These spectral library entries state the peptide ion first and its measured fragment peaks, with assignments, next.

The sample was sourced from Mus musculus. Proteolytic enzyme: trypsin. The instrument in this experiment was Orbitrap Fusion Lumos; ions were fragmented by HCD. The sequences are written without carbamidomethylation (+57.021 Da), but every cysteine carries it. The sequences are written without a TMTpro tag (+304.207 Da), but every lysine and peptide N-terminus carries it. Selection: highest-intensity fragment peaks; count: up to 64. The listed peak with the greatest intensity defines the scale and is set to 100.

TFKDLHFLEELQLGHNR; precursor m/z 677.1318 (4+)
102.055 8 Imm-E
110.071 22 Imm-H
120.081 67 Imm-F
136.076 10
159.092 88
165.103 11
175.119 7 y1
178.254 9
178.264 25
230.170 13
298.119 26
305.214 15 cleaved tag
308.107 7
315.146 10
323.225 10
388.288 15
404.283 8
420.242 6
434.259 10
450.940 14 b6+++
451.321 38
456.202 6
490.631 7
499.963 8 b7+++
505.295 8
532.342 9
548.376 18
550.317 9
550.835 23 b4++
560.299 7
564.330 6
578.311 62
596.329 8 y5
598.389 18
607.377 35 b5++
613.288 10
623.364 9
623.686 11 b10+++
634.338 21
645.424 7
649.384 33
653.425 35
659.367 12
680.882 7
690.379 21
724.385 7 y6
727.433 11
730.461 7
737.424 8
763.381 27
779.405 9
784.488 7
805.418 13
837.468 7 y7
843.464 13
861.962 13
864.429 11
885.034 7
892.423 100
926.475 7
1011.498 14
1039.492 60
1095.552 8 y9
1208.646 11 y10
How sure: 99%